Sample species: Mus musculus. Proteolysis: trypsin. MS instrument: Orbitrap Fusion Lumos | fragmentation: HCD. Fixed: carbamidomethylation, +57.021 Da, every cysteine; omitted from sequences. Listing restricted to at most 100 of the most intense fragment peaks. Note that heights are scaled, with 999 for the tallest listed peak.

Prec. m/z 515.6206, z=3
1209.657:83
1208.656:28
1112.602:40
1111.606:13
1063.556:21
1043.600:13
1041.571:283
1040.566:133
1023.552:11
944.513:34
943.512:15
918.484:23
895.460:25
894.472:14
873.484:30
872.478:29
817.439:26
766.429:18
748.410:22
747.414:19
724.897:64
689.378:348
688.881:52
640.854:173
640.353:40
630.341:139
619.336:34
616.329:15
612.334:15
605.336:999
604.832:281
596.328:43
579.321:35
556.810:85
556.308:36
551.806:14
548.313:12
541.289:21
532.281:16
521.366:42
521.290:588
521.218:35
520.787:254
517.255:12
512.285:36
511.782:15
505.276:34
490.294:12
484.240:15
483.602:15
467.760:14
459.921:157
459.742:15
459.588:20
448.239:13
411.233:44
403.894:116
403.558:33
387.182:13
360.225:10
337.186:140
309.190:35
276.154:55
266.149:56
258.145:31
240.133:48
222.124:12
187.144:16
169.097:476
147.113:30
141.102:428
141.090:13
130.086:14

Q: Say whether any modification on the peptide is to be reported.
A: Yes, this peptide has a diglycine remnant of ubiquitin on K9.

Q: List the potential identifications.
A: PAPAPAPAK(gg)PKEEK
Assignment confidence: very strong, 99%

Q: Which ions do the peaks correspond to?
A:
  130.09 y1-NH3
  141.10 a2
  147.11 y1
  169.10 b2
  240.13 internal APA
  258.15 y2-H2O
  266.15 b3
  276.15 y2
  309.19 a4
  337.19 b4
  387.18 y3-H2O
  411.23 internal PAK(gg)
  459.59 y12^3+
  484.24 internal PKEE
  505.28 b6
  511.78 y8-H2O^2+
  520.79 y8^2+
  556.31 y9^2+
  579.32 internal PAPAK(gg)
  596.33 y10-NH3^2+
  604.83 y10^2+
  612.33 y5-H2O
  630.34 y5
  640.35 y11^2+
  688.88 y12^2+
  872.48 y6
  873.48 y6 13C
  943.51 y7
  1023.55 y8-NH3
  1040.57 y8
  1111.61 y9
  1208.66 y10